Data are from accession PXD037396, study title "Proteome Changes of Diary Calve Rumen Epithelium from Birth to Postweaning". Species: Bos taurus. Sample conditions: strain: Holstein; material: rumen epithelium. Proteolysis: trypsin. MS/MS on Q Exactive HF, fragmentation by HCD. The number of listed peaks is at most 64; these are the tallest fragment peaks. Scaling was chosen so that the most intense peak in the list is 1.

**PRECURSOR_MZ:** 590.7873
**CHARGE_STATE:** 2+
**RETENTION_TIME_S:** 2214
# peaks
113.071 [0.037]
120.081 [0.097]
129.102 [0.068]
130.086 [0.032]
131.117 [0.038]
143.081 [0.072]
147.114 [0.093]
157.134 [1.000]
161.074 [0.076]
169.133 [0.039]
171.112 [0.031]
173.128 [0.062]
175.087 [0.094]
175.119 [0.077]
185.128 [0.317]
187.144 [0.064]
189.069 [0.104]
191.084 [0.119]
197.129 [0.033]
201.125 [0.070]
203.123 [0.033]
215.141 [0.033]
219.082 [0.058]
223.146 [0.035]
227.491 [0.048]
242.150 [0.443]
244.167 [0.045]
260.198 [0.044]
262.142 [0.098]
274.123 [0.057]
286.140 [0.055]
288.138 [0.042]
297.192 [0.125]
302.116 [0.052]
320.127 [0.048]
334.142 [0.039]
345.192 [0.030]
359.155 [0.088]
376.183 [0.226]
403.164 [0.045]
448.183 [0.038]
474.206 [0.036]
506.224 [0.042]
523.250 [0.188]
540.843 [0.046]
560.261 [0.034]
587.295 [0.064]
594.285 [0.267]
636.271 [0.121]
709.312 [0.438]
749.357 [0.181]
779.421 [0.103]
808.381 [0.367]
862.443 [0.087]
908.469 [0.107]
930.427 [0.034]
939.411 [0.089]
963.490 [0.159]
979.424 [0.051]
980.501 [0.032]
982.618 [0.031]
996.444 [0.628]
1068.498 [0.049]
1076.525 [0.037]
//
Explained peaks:
157.134 → a2+
996.444 → y9+
242.150 → b3+
709.312 → y6+
808.381 → y7+
185.128 → b2+
594.285 → y5+
376.183 → y3+
523.250 → y4+
189.069 → int GM
262.142 → y2+
120.081 → imm F
147.114 → y1+
939.411 → y8+
359.155 → y3-NH3+
161.074 → int GM-CO
129.102 → y1-H2O+
587.295 → b6+
286.140 → int VDA
979.424 → y9-NH3+
403.164 → int GMVD
288.138 → int GMV
506.224 → y4-NH3+
448.183 → int DAFN
130.086 → y1-NH3+
171.112 → int LG
Possible identities:
- ALGMVDAFNDK (99%)
Calculated monoisotopic mass: 1179.5594 Da
Mass error: +0.5 ppm
Explained intensity: 67%
Bonds covered: 9 of 10
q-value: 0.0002
From protein: Serpin domain-containing protein (LOC107131803, A0A3Q1LMW6)
Protein positions: 301-311
Taxon: Bos taurus
Observed mass: 1179.560 Da
Order taken from the database: A1-L2